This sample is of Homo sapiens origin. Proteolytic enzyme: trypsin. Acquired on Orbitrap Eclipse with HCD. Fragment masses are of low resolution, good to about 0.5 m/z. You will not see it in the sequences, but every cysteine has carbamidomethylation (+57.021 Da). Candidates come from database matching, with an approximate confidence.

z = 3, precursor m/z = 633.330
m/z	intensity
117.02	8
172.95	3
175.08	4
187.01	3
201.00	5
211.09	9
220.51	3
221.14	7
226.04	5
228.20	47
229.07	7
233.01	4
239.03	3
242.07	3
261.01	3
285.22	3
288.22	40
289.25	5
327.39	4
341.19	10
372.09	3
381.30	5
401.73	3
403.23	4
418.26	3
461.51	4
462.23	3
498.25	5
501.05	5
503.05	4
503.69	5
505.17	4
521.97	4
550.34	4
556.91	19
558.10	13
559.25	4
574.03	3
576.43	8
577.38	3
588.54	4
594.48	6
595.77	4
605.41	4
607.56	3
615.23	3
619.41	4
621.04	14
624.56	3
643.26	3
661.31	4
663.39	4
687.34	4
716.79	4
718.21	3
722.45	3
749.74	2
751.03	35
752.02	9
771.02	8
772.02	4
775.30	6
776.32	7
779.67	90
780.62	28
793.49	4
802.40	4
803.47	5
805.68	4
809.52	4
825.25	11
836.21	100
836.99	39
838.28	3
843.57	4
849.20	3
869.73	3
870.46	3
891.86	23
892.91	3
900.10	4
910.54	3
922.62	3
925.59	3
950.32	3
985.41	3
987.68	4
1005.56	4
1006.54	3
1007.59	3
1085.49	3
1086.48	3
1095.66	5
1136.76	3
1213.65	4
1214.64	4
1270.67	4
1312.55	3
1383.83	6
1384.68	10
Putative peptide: VQLGPYQPGRPAACDLR
Probability: 0.99
Modifications: only the fixed ones
Monoisotopic mass: 1896.9629 Da
Intensity explained: 46%
Backbone bonds with an ion: 10 of 16
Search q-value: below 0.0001
From protein: FERM domain-containing protein 8 (FRMD8, Q9BZ67)
Precursor neutral mass: 1896.968 Da
Stretches of unproven order: P5-Y6, P8-R10, P11-C14
Assigned peaks:
175.08,y1
288.22,y2
403.23,y3
802.40,y7
556.91,y10 2+
621.04,y11 2+
751.03,y13 2+
779.67,y14 2+
836.21,y15 2+
900.10,y16 2+
228.20,b2
341.19,b3
687.34,y6-H2O
211.09,b2-NH3